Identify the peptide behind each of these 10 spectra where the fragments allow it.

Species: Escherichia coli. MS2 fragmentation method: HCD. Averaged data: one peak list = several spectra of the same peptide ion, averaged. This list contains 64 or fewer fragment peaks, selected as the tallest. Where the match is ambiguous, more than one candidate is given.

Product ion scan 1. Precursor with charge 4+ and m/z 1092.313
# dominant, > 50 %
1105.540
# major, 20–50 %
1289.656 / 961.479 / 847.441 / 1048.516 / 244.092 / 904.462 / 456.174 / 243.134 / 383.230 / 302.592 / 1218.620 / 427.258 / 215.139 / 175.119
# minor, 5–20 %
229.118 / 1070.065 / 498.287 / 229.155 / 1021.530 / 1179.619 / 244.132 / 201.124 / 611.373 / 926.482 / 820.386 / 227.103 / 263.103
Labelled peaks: 175.12 -> y1, 847.44 -> y8, 904.46 -> y9, 961.48 -> y10, 1048.52 -> y11, 1105.54 -> y12, 1218.62 -> y13, 1289.66 -> y14, 243.13 -> b2, 427.26 -> b4, 611.37 -> b6, 1179.62 -> b12-H2O, 215.14 -> a2, 201.12 -> internal-SL, 227.10 -> internal-PE, 229.12 -> internal-DL
Peptide candidates:
- LEALLAVADETASLIITGN(+0.98)GDVVQPEN(+0.98)DLIAIGSGGPYAQAAAR (0.90)
Modifications: deamidation on N19 and deamidation on N27; Monoisotopic mass: 4365.2228 Da

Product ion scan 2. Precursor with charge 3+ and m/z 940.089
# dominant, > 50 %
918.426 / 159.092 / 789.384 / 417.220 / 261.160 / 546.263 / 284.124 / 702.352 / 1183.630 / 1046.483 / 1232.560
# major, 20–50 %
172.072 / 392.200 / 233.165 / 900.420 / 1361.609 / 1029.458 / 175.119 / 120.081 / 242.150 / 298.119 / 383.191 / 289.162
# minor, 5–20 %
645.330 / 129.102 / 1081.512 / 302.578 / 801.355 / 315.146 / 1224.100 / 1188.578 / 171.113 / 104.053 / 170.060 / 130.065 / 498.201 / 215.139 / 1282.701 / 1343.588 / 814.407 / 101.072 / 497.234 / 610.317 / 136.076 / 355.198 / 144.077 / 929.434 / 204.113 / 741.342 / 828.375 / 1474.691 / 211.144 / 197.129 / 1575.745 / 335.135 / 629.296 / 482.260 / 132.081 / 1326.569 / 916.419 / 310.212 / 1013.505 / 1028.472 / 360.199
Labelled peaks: 175.12 -> y1, 289.16 -> y2, 360.20 -> y3, 417.22 -> y4, 546.26 -> y5, 645.33 -> y6, 702.35 -> y7, 789.38 -> y8, 918.43 -> y9, 261.16 -> b2, 392.20 -> b3, 741.34 -> b6, 828.38 -> b7, 1343.59 -> b12, 900.42 -> y9-H2O, 1029.46 -> y10-H2O, 233.17 -> a2, 197.13 -> internal-TL-H2O, 215.14 -> internal-TL, 284.12 -> internal-PAD, 629.30 -> internal-PADMTL, 104.05 -> immonium M, 120.08 -> immonium F, 159.09 -> immonium W
Peptide candidates:
- LFMMFASPADMTLEWQ(+0.98)ESGVEGANR (0.99)
Modifications: deamidation on Q16; Monoisotopic mass: 2817.2448 Da

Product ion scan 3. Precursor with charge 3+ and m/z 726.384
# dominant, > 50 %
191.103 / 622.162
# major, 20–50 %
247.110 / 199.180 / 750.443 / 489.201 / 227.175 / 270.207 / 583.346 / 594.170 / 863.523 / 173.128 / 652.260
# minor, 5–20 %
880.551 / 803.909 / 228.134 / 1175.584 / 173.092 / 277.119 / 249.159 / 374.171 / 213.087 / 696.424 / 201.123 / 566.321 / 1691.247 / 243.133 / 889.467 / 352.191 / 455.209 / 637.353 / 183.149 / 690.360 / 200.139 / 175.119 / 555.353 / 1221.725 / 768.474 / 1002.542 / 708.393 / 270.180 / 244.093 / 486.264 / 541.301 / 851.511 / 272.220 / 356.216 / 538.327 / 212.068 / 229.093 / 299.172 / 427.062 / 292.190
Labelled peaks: 191.10 -> y2, 227.18 -> b2, 356.22 -> b3, 583.35 -> b5, 696.42 -> b6, 880.55 -> b8, 173.09 -> y2-H2O, 566.32 -> b5-NH3, 750.44 -> b7-NH3, 863.52 -> b8-NH3, 199.18 -> a2, 555.35 -> a5, 489.20 -> internal-PDFE, 652.26 -> internal-PDFEY
Peptide candidates:
- LLENILALLNN(+0.98)PDFEYITA (0.45)
- LLENILALLN(+0.98)NPDFEYITA (0.45)
Positional isomers that this scan does not fully resolve.

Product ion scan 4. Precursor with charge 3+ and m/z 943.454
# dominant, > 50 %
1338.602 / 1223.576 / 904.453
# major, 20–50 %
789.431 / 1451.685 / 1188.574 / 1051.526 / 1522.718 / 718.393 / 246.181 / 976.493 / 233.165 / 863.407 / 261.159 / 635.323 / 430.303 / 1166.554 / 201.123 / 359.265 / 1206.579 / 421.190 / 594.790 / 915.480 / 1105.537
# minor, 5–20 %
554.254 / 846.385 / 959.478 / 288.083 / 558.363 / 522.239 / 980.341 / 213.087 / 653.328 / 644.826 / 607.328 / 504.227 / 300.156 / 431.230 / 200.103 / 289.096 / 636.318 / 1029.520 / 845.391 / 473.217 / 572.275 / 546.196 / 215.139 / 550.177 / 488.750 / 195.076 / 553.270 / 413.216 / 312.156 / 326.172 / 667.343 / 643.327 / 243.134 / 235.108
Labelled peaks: 246.18 -> y2, 359.27 -> y3, 430.30 -> y4, 558.36 -> y5, 718.39 -> y6, 789.43 -> y7, 904.45 -> y8, 1051.53 -> y9, 1166.55 -> y10, 1223.58 -> y11, 1338.60 -> y12, 1451.69 -> y13, 1522.72 -> y14, 261.16 -> b2, 421.19 -> b3, 522.24 -> b4, 635.32 -> b5, 504.23 -> b4-H2O, 846.39 -> b8-H2O, 233.17 -> a2, 607.33 -> a5, 200.10 -> internal-QA, 201.12 -> internal-TV, 215.14 -> internal-TL, 243.13 -> internal-IE, 288.08 -> internal-DGD, 289.10 -> internal-C(+57.02)Q, 300.16 -> internal-AID, 473.22 -> internal-C(+57.02)QAL, 636.32 -> b5 13C
Peptide candidates:
- LFC(+57.02)TLGGN(+0.98)IETVAIDGDFDAC(+57.02)QALVK (0.99)
Modifications: carbamidomethylation on C3, deamidation on N8 and carbamidomethylation on C21; Monoisotopic mass: 2827.3408 Da

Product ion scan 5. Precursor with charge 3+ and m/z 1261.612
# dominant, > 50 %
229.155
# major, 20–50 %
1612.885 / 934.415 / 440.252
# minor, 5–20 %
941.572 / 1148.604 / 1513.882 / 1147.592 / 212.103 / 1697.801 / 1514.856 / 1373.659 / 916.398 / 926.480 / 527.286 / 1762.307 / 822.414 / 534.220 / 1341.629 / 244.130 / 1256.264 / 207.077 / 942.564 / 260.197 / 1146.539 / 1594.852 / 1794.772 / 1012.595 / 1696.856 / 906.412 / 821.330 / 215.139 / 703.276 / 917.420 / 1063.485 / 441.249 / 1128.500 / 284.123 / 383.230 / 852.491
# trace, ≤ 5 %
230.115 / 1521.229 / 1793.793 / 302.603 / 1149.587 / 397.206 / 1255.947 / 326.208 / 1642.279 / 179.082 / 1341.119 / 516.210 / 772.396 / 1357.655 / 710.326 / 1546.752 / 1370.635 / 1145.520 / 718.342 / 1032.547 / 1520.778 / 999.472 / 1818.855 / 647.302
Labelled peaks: 260.20 -> y2, 772.40 -> y14++, 1642.28 -> y29++, 1697.80 -> b30++, 1762.31 -> b31++, 1818.86 -> b32++, 215.14 -> a2, 1255.95 -> prec-NH3+++, 1256.26 -> prec-NH3+++ 13C
Peptide candidates:
- LEEQN(+0.98)EVVAEAIERQQENEARAEAAELEVDELK (0.30)
- LEEQNEVVAEAIERQQEN(+0.98)EARAEAAELEVDELK (0.30)
Positional isomers that this scan does not fully resolve.

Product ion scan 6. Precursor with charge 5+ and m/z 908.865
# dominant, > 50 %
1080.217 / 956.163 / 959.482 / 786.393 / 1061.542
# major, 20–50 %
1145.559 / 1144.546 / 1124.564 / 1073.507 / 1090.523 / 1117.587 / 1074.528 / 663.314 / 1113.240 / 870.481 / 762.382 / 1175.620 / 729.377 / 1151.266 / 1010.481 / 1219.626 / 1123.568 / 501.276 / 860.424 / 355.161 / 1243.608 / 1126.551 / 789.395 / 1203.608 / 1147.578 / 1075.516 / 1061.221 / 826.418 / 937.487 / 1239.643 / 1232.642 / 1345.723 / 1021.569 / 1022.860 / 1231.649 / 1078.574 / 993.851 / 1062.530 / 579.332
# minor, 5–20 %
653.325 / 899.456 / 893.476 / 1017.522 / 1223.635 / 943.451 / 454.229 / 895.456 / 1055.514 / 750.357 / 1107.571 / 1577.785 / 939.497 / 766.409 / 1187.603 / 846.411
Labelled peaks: 579.33 -> y10++, 870.48 -> y16++, 1078.57 -> y20++, 1175.62 -> y22++, 1239.64 -> y23++, 893.48 -> y25+++, 956.16 -> y27+++, 993.85 -> y28+++, 1022.86 -> y29+++, 1061.22 -> y30+++, 1080.22 -> y31+++, 1113.24 -> y32+++, 860.42 -> b8, 959.48 -> b9, 1090.52 -> b10, 1203.61 -> b11, 1073.51 -> b10-NH3, 1062.53 -> a10, 1061.54 -> y30+++ 13C, 1074.53 -> b10-NH3 13C, 1075.52 -> b10-NH3 13C2
Peptide candidates:
- LFADEGLNVMLVGDSLGMTVQGHDSTLPVTVADIAYHTAAVRR (0.90)
Modifications: none; Monoisotopic mass: 4539.2890 Da

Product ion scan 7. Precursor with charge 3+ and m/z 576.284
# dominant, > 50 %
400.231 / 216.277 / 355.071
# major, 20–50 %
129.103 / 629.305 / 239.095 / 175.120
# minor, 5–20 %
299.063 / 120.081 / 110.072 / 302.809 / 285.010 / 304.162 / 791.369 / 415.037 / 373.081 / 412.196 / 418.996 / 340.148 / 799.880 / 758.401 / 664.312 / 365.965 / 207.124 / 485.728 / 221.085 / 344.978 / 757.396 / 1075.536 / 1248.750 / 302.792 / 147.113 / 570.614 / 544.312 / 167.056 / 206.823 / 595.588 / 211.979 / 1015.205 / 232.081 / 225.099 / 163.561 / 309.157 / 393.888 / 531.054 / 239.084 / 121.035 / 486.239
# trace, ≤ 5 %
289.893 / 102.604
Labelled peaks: 175.12 -> y1, 400.23 -> y3, 629.31 -> y5, 757.40 -> y6, 1075.54 -> y9, 799.88 -> y15++, 412.20 -> b9++, 485.73 -> b10++, 664.31 -> b13++, 791.37 -> y15-NH3++, 570.61 -> prec-NH3+++, 110.07 -> immonium H, 120.08 -> immonium F
Peptide candidates:
- KGGQHSGGNFKNDPQR (0.90)
Modifications: none; Monoisotopic mass: 1725.8295 Da

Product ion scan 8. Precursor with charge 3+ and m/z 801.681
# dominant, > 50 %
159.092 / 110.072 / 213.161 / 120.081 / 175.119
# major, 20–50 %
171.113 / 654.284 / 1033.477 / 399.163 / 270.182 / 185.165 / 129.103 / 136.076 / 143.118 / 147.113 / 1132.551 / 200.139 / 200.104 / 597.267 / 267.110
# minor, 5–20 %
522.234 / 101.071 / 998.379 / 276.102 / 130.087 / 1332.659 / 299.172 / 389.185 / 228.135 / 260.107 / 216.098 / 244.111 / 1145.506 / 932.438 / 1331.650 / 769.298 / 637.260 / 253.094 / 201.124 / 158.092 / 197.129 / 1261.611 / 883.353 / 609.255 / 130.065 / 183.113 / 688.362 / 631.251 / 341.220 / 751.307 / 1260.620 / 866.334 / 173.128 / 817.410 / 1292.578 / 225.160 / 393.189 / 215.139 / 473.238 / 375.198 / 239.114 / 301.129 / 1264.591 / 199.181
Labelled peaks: 399.16 -> y3, 597.27 -> y5, 654.28 -> y6, 769.30 -> y7, 883.35 -> y8, 998.38 -> y9, 171.11 -> b2, 1145.51 -> b10, 1292.58 -> b11, 637.26 -> y6-NH3, 751.31 -> y7-H2O, 866.33 -> y8-NH3, 143.12 -> a2, 1264.59 -> a11, 216.10 -> internal-SQ, 239.11 -> internal-TH, 244.11 -> internal-GW, 253.09 -> internal-HD, 267.11 -> internal-HE, 301.13 -> internal-YH, 393.19 -> internal-GPTH, 101.07 -> immonium Q, 110.07 -> immonium H, 120.08 -> immonium F, 136.08 -> immonium Y, 159.09 -> immonium W
Peptide candidates:
- LGWSQYHDTGFIDNN(+0.98)GPTHEN (0.85)
Modifications: deamidation on N15; Monoisotopic mass: 2402.0200 Da

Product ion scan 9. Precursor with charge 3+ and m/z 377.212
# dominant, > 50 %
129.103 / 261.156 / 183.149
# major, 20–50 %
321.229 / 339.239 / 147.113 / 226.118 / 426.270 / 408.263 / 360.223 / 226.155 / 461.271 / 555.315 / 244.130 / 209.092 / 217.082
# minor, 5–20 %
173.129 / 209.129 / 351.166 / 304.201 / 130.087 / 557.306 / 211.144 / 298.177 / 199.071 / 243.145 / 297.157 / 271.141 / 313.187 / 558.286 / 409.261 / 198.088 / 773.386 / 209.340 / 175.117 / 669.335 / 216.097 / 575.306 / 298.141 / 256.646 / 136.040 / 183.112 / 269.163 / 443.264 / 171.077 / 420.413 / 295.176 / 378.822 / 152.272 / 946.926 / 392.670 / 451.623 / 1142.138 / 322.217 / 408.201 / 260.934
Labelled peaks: 147.11 -> y1, 261.16 -> y2, 360.22 -> y3, 461.27 -> y4, 575.31 -> y5, 226.16 -> b2, 339.24 -> b3, 426.27 -> b4, 555.32 -> b5, 129.10 -> y1-H2O, 130.09 -> y1-NH3, 243.15 -> y2-H2O, 244.13 -> y2-NH3, 443.26 -> y4-H2O, 557.31 -> y5-H2O, 558.29 -> y5-NH3, 773.39 -> y7-H2O, 209.13 -> b2-NH3, 321.23 -> b3-H2O, 322.22 -> b3-NH3, 408.26 -> b4-H2O, 183.15 -> internal-PI-CO, 198.09 -> internal-NT-H2O, 199.07 -> internal-SE-H2O, 211.14 -> internal-PI, 216.10 -> internal-NT, 217.08 -> internal-SE, 298.18 -> internal-PIS, 409.26 -> b4-H2O 13C
Peptide candidates:
- KPISENTVNK (0.99)
Modifications: none; Monoisotopic mass: 1128.6139 Da

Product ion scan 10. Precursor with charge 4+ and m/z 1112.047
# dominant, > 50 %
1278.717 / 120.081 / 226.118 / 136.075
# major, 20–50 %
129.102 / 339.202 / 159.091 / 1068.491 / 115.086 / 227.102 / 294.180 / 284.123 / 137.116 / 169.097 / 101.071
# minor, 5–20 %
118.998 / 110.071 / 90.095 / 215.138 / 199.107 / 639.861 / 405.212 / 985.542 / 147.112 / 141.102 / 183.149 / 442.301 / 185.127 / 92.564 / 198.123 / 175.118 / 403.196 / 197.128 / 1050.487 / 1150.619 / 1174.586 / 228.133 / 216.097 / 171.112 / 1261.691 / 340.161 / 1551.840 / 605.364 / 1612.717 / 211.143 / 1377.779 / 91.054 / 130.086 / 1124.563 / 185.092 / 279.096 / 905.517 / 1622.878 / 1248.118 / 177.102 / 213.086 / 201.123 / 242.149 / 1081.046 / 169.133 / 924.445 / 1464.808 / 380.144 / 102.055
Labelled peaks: 147.11 -> y1, 294.18 -> y2, 905.52 -> y7, 1278.72 -> y10, 639.86 -> y10++, 1377.78 -> y11, 1464.81 -> y12, 1551.84 -> y13, 1622.88 -> y14, 1174.59 -> y21++, 1248.12 -> y22++, 442.30 -> b4, 605.36 -> b5, 924.45 -> b8, 1068.49 -> b10, 1612.72 -> b15, 129.10 -> y1-H2O, 130.09 -> y1-NH3, 405.21 -> y3-H2O, 1261.69 -> y10-NH3, 1050.49 -> b10-H2O, 169.13 -> internal-VP-CO, 183.15 -> internal-PL-CO, 185.09 -> internal-SP, 197.13 -> internal-VP, 198.12 -> internal-PQ-CO, 199.11 -> internal-PE-CO, 211.14 -> internal-PL, 215.14 -> internal-TL, 226.12 -> internal-PQ, 227.10 -> internal-PE, 242.15 -> internal-QL, 279.10 -> internal-YD, 284.12 -> internal-PEG, 339.20 -> internal-PQL, 340.16 -> internal-NPQ, 380.14 -> internal-TYD, 101.07 -> immonium Q, 102.06 -> immonium E, 120.08 -> immonium F, 136.08 -> immonium Y
Peptide candidates:
- KTLVYCSEGSPEGFNPQLFTSGTTYDASSVPLYNRLVEFK (0.90)
Modifications: none; Monoisotopic mass: 4444.1573 Da